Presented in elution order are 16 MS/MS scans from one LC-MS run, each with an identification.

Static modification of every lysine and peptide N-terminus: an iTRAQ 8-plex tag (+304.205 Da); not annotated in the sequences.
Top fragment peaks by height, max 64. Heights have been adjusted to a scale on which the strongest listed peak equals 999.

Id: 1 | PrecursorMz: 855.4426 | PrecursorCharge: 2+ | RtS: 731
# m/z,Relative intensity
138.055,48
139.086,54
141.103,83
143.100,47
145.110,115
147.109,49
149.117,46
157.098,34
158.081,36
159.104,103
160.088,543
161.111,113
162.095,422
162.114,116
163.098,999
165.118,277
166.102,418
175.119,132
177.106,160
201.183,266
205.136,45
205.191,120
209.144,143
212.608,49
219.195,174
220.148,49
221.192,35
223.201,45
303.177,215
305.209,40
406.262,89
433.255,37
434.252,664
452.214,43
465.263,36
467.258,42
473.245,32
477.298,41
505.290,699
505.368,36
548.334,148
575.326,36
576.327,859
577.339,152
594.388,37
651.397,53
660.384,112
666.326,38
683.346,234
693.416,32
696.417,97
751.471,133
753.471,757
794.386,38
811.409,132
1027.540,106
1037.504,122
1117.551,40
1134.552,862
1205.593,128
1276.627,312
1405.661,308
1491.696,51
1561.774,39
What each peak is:
y10	1134.552
b3	576.327
b2	505.290
b1	434.252
y12	1276.627
y6	683.346
y2	303.177
a3	548.334
y1	175.119
y7	811.409
y11	1205.593
y9	1037.504
b7	1027.540
a1	406.262
int. PPEQ	452.214
a2	477.298
y7-NH3	794.386
y6-NH3	666.326
Potential peptides: {"EAAPPEQPGPEQR": 0.99}
Elemental formula: C66[13C]7H116N21[15N]O25
Mass error: +1.1 ppm
Organism: Acanthochromis polyacanthus

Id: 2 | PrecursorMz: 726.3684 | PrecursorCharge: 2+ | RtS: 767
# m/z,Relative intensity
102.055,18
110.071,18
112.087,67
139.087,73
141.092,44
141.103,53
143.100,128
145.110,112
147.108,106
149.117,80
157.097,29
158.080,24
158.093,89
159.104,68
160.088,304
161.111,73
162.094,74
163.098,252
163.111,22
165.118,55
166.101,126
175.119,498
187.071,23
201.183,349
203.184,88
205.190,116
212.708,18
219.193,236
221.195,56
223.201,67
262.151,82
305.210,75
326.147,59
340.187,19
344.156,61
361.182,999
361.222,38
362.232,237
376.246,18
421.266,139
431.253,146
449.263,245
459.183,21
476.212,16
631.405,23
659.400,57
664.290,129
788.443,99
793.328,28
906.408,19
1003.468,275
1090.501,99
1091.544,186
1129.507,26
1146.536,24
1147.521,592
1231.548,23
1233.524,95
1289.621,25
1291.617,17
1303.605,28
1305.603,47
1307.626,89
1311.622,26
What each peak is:
y3	361.182
y1	175.119
y9	1003.468
b2	449.263
b1	362.232
b8	1091.544
b2-H2O	431.253
a2	421.266
y6	664.290
y10	1090.501
b5	788.443
y1-NH3	158.093
intact tag	305.210
immonium R-NH3	112.087
y3-NH3	344.156
b4	659.400
y7	793.328
int. GE	187.071
a4	631.405
y4-NH3	459.183
y8	906.408
int. PLE	340.187
immonium E	102.055
y4	476.212
Potential peptides: {"GSPLESTDGER": 0.99}
Elemental formula: C52[13C]7H98N17[15N]O24
Mass error: +1.1 ppm

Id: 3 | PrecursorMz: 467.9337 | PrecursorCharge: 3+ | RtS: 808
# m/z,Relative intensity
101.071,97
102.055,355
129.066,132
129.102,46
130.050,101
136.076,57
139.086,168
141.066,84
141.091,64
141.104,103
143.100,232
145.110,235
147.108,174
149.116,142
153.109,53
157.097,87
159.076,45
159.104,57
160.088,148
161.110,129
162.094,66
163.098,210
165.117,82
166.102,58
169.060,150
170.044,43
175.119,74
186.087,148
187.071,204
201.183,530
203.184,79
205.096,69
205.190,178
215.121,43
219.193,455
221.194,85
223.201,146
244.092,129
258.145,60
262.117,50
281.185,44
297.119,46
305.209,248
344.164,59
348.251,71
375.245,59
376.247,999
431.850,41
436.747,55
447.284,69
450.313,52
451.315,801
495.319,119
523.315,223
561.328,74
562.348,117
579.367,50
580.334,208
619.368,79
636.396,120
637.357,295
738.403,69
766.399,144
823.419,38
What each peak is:
b1	376.247
y1	451.315
immonium E	102.055
b4	637.357
intact tag	305.209
b2	523.315
b3	580.334
b5	766.399
int. GGE	244.092
y3	636.396
a2	495.319
y2-NH3	562.348
immonium Q	101.071
y3-NH3	619.368
a1	348.251
a5	738.403
y2	579.367
int. FGG	262.117
b6	823.419
Potential peptides: {"AFGGEGQK": 0.99}
Elemental formula: C48[13C]14H100N16[15N]2O18
Mass error: -5.7 ppm
Organism: Acanthochromis polyacanthus

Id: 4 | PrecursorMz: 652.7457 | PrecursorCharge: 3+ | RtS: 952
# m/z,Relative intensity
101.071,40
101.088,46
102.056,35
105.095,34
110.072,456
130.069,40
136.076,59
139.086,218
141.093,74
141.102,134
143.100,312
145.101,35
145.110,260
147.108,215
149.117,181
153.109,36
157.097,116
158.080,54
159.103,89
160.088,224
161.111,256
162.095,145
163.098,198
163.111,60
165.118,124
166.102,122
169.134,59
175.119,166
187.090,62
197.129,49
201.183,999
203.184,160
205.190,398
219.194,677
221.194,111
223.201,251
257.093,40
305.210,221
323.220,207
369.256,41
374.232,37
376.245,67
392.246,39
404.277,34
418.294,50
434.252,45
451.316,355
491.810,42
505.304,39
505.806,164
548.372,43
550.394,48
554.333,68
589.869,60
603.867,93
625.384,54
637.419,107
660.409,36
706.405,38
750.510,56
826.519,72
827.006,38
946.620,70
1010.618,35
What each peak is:
y1	451.316
intact tag	305.210
b4^2	505.806
y3	637.419
b6^2	603.867
y6	946.620
b5^2	554.333
y4	750.510
y2	550.394
b1	392.246
b7^2	660.409
immonium E	102.056
b4	1010.618
Potential peptides: {"SKGEPVISVK": 0.90}
Elemental formula: C67[13C]21H154N21[15N]3O24
Mass error: -1.6 ppm
Organism: Acanthochromis polyacanthus

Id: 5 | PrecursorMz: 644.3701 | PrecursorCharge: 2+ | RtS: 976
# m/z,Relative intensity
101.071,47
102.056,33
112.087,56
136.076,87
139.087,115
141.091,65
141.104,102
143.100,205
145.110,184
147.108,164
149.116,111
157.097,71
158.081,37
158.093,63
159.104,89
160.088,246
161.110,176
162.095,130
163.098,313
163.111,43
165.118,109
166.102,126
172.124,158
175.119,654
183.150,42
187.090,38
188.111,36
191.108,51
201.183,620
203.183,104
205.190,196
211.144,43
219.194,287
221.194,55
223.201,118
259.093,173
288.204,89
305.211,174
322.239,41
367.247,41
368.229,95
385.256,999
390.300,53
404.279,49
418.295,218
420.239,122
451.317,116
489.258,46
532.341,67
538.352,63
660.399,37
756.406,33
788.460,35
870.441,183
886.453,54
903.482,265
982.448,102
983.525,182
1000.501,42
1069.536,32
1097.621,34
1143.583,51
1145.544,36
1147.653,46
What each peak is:
y3	385.256
y1	175.119
b5	903.482
b1	418.295
y7	870.441
intact tag	305.211
y3-NH3	368.229
y2	288.204
b2	532.341
y1-NH3	158.093
immonium R-NH3	112.087
b5-NH3	886.453
a1	390.300
immonium Q	101.071
y3-H2O	367.247
b3	660.399
b4	788.460
y6	756.406
Potential peptides: {"INQQDPLR": 0.99}
Elemental formula: C48[13C]7H94N17[15N]O17
Mass error: +0.5 ppm
Organism: Acanthochromis polyacanthus

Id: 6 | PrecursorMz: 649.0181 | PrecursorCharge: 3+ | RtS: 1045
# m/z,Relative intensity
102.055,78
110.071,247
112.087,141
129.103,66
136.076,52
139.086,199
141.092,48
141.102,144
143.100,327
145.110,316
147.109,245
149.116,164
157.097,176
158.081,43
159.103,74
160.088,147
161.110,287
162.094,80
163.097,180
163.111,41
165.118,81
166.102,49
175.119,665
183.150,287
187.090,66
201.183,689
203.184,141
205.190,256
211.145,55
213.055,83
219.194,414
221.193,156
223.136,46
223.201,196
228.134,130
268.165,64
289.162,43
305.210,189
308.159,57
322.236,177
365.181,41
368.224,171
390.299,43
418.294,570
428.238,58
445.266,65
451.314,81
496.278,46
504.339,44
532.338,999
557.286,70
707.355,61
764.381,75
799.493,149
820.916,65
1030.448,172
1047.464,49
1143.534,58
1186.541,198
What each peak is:
b2	532.338
y1	175.119
b1	418.294
y10-NH3	1186.541
intact tag	305.210
y8-NH3	1030.448
b5	799.493
immonium R-NH3	112.087
immonium E	102.055
y13^2	764.381
y4-NH3	557.286
y3	445.266
int. PIG	268.165
y12^2	707.355
y3-NH3	428.238
y8	1047.464
y3^2	223.136
int. PIGVE	496.278
a2	504.339
a1	390.299
Potential peptides: {"LNPIGVENTEENRR": 0.90}
Elemental formula: C74[13C]7H137N26[15N]O28
Mass error: -0.4 ppm
Organism: Acanthochromis polyacanthus

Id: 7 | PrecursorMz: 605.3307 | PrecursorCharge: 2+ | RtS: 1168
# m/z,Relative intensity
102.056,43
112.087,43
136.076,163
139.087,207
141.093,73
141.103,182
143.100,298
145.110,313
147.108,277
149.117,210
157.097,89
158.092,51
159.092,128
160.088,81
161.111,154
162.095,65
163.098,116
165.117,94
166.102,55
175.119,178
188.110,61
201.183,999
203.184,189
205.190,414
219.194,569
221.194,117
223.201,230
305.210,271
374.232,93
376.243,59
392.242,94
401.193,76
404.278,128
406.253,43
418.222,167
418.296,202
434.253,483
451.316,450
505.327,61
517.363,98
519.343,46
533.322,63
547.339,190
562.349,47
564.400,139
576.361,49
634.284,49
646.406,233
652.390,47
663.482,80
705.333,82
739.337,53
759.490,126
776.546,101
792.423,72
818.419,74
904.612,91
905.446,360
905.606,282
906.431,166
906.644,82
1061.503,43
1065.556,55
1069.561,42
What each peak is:
intact tag	305.210
y1	175.119
y3	418.222
immonium W	159.092
b1	392.242
y6	705.333
y3-NH3	401.193
y7	818.419
b2	505.327
y1-NH3	158.092
y5	634.284
b3	576.361
immonium E	102.056
immonium R-NH3	112.087
Potential peptides: {"SLASEWGR": 0.90}
Elemental formula: C46[13C]7H84N15[15N]O16
Mass error: +1.0 ppm

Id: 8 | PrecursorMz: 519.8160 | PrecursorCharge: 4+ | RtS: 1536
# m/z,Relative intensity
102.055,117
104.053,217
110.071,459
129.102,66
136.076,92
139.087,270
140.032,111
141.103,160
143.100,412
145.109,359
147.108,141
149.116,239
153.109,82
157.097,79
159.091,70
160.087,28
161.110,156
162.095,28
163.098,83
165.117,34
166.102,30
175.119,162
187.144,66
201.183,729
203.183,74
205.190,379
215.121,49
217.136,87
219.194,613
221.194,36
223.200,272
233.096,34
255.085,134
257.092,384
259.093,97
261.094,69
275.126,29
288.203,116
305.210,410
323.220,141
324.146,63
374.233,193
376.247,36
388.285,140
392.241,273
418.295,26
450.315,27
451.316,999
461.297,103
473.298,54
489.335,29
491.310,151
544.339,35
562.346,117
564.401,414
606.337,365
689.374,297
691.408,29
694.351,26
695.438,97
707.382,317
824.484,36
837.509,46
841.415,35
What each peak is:
y1	451.316
y2	564.401
intact tag	305.210
b3	606.337
b4	707.382
b4-H2O	689.374
b1	392.241
immonium M	104.053
b2	491.310
immonium E	102.055
y9^3	562.346
y3	695.438
b2-H2O	473.298
y4	824.484
b7^2	691.408
Potential peptides: {"SVDTLKEMIK": 0.99}
Elemental formula: C71[13C]21H162N21[15N]3O26S
Mass error: -3.8 ppm

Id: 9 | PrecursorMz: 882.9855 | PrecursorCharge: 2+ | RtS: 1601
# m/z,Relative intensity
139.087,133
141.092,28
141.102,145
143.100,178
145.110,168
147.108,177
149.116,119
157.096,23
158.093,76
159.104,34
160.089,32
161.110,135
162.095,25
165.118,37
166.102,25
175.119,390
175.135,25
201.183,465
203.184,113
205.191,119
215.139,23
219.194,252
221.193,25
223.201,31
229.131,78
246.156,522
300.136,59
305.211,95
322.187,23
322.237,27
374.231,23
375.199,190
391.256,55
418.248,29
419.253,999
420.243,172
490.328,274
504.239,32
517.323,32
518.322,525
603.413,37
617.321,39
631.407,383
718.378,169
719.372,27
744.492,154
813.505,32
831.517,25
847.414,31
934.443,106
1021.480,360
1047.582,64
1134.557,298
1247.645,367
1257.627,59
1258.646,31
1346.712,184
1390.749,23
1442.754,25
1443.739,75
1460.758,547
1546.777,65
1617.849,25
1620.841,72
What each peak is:
b1	419.253
b2	518.322
y2	246.156
y1	175.119
b3	631.407
y11	1247.645
y9	1021.480
y10	1134.557
a2	490.328
y3	375.199
y12	1346.712
y6	718.378
b4	744.492
y8	934.443
intact tag	305.211
y2-NH3	229.131
y1-NH3	158.093
b7	1047.582
a1	391.256
y5	617.321
a3	603.413
y4	504.239
b5-H2O	813.505
y7	847.414
b5	831.517
b10	1390.749
int. TL	215.139
Potential peptides: {"NVLLSSETLEEAR": 0.99}
Elemental formula: C68[13C]7H129N20[15N]O27
Mass error: -0.4 ppm
Organism: Acanthochromis polyacanthus

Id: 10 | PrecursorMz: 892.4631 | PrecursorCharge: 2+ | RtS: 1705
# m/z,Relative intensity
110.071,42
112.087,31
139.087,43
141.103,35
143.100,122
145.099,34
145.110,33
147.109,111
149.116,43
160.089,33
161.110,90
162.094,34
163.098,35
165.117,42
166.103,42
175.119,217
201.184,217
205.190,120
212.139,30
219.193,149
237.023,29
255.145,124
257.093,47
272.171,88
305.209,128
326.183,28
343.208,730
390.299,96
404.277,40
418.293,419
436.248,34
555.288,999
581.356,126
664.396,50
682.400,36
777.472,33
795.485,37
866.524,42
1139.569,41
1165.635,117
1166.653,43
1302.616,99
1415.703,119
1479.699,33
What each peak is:
y5	555.288
y3	343.208
b1	418.293
y1	175.119
intact tag	305.209
b2	581.356
y2-NH3	255.145
b8-CH4SO	1165.635
y12-CH4SO	1302.616
a1	390.299
y2	272.171
b3-H2O	664.396
b5	866.524
y11-CH4SO	1139.569
b4	795.485
b3	682.400
b4-H2O	777.472
immonium R-NH3	112.087
y3-NH3	326.183
Potential peptides: {"LYTLAM(ox)TDPDAPR": 0.99}
Elemental formula: C71[13C]7H126N19[15N]O25S
Mass error: -0.7 ppm
Organism: Acanthochromis polyacanthus

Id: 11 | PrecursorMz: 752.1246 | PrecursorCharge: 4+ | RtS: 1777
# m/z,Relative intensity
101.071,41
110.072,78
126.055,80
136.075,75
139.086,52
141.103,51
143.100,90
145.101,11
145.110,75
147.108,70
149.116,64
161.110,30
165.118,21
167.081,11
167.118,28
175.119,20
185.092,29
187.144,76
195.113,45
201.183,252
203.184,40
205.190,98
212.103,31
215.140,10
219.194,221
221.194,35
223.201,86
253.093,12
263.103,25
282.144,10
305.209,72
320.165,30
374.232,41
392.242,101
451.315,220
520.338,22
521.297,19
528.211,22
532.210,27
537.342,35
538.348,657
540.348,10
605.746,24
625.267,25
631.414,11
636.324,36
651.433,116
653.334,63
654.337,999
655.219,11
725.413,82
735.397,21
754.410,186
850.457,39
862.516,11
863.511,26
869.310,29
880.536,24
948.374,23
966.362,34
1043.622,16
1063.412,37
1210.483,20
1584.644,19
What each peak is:
b3	654.337
y2	538.348
y1	451.315
y3	651.433
b1	392.242
immonium H	110.072
int. TI-CO	187.144
immonium Y	136.075
intact tag	305.209
int. PP	195.113
immonium Q	101.071
b5	850.457
b3-H2O	636.324
int. PS	185.092
int. PP-CO	167.118
y5-NH3	863.511
int. PPPSMD	625.267
int. FD	263.103
y5	880.536
int. PPSMD	528.211
y2-H2O	520.338
b4-H2O	735.397
b2-H2O	521.297
int. HD	253.093
int. PS-H2O	167.081
y5-H2O	862.516
int. TI	215.140
int. PPS	282.144
Potential peptides: {"SFDVPPPSMDEGHDFYQTISK": 0.90}
Elemental formula: C121[13C]14H201N31[15N]2O42S
Mass error: -1.5 ppm
Organism: Acanthochromis polyacanthus

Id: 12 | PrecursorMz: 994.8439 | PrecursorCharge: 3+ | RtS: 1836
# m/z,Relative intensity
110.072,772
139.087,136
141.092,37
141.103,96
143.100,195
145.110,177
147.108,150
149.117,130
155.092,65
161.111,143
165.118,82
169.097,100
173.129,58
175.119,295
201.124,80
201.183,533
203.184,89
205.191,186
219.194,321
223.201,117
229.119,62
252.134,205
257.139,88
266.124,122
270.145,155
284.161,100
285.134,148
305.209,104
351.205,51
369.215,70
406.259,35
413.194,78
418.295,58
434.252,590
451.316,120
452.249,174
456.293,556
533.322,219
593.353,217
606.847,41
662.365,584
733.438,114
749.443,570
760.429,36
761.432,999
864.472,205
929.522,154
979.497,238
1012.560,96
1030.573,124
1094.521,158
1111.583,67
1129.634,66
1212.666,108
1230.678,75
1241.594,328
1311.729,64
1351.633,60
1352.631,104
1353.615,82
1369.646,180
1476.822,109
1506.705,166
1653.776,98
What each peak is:
b4	761.432
immonium H	110.072
b1	434.252
b3	662.365
y7	749.443
y4	456.293
y11	1241.594
y1	175.119
y9	979.497
b2	533.322
y5	593.353
int. PAT-H2O	252.134
y8	864.472
y12	1369.646
y13	1506.705
y10	1094.521
int. PAT	270.145
b6	929.522
int. FH	285.134
b7	1030.573
int. HQ	266.124
a4	733.438
b11	1476.822
b9-H2O	1212.666
y12-NH3	1352.631
int. PA	169.097
y14	1653.776
b7-H2O	1012.560
int. PA-CO	141.103
int. FH-CO	257.139
int. TV	201.124
int. FHQ	413.194
b9	1230.678
int. VPAT	369.215
b8	1129.634
b10-H2O	1311.729
int. VE	229.119
y12-H2O	1351.633
int. TV-CO	173.129
a1	406.259
Potential peptides: {"EVEVPATVTVFHQFDDDGVHPALR": 0.99}
Elemental formula: C127[13C]7H204N35[15N]O41
Mass error: -3.1 ppm

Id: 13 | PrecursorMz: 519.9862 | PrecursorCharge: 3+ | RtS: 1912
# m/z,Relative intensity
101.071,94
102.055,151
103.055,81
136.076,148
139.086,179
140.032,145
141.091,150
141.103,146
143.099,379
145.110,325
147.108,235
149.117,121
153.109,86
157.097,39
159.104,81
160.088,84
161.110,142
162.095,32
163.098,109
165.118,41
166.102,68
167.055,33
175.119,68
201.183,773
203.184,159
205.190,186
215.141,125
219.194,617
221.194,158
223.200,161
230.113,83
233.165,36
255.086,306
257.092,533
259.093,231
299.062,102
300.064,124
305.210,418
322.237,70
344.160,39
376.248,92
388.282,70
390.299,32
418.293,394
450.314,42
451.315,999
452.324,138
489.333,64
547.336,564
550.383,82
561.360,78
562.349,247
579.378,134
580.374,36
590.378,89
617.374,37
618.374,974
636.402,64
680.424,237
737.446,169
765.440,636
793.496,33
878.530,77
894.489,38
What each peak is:
y1	451.315
b3	618.374
b4	765.440
b2	547.336
intact tag	305.210
b1	418.293
y2-NH3	562.349
y3	680.424
a4	737.446
immonium E	102.055
y2	579.378
immonium Q	101.071
a3	590.378
y2-H2O	561.360
b5	878.530
y4	793.496
a1	390.299
Potential peptides: {"LEAFLTQK": 0.99}
Elemental formula: C58[13C]14H120N16[15N]2O19
Mass error: -1.3 ppm

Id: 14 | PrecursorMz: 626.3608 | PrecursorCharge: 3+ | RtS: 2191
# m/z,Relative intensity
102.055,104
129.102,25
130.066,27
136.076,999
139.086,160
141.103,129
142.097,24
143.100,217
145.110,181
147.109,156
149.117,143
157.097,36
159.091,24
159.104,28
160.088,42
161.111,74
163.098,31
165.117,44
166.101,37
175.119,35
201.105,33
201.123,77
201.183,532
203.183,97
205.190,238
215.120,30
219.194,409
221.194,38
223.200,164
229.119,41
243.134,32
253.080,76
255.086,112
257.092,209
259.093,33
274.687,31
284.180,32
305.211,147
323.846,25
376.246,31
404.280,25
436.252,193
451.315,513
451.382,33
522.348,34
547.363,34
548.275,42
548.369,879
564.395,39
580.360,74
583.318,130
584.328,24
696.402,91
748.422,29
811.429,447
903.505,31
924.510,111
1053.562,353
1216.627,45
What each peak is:
immonium Y	136.076
y2	548.369
y1	451.315
b4	811.429
b6	1053.562
b1	436.252
intact tag	305.211
b2	583.318
b5	924.510
immonium E	102.055
b3	696.402
int. LD-CO	201.123
b7	1216.627
int. LD	229.119
int. IE	243.134
y2^2	274.687
Potential peptides: {"MFLDIEYIPK": 0.99}
Elemental formula: C75[13C]14H141N17[15N]2O22S
Mass error: -1.3 ppm

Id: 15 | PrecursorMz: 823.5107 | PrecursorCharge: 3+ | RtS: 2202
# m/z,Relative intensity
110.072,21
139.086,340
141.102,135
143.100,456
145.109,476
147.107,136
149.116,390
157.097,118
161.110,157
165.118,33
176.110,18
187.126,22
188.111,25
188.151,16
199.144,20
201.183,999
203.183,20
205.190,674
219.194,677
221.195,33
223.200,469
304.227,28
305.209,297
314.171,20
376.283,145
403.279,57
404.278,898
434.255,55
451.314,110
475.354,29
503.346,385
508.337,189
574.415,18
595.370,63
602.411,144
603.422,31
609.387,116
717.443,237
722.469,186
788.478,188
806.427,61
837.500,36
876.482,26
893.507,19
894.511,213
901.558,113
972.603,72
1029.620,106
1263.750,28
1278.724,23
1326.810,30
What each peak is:
b1	404.278
b2	503.346
intact tag	305.209
b4	717.443
y6	894.511
y2	508.337
b5	788.478
y4	722.469
a1	376.283
b3	602.411
y3	609.387
b6	901.558
y1	451.314
b8	1029.620
b7	972.603
y5	837.500
y7	1326.810
a2	475.354
int. VVD	314.171
a3	574.415
Potential peptides: {"VVVDALAGLKGDLTGK": 0.99}
Elemental formula: C90[13C]21H194N27[15N]3O31
Mass error: -1.6 ppm
Organism: Acanthochromis polyacanthus

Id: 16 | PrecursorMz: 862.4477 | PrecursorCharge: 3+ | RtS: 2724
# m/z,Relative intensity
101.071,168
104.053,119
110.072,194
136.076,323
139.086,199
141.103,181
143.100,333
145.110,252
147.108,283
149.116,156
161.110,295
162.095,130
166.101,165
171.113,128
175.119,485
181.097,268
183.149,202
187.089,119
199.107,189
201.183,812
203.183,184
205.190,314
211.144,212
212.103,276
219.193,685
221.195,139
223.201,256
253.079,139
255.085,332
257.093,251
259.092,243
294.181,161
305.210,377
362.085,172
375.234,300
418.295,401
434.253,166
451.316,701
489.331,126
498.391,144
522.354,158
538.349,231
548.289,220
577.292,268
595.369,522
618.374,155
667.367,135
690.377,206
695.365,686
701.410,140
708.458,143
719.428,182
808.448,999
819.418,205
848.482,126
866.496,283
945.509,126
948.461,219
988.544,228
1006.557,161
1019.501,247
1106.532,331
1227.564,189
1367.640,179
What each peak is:
b4	808.448
b3	695.365
y1	175.119
intact tag	305.210
y10	1106.532
y3	375.234
y5	577.292
y9	1019.501
b6-H2O	988.544
y8	948.461
y6	690.377
y7	819.418
y12	1367.640
b1	434.253
b6	1006.557
a3	667.367
Potential peptides: {"ENFIPTIVNFSAEEISDSIR": 0.99}
Elemental formula: C108[13C]7H181N28[15N]O38
Mass error: -4.4 ppm
Organism: Acanthochromis polyacanthus

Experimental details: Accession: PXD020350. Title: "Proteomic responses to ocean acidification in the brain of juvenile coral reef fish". The biological material was derived from Acanthochromis polyacanthus. Recorded for this sample: material: whole brain; time: juvenile, 5 weeks old; extract: protein, tryptic peptides, SCX fractionated; mixed channels: control and elevated CO2 (short-term, long-term, inter-generational) for sensitive and tolerant parental phenotypes. Protein cleavage by trypsin. The mass spectrometer was Q Exactive HF.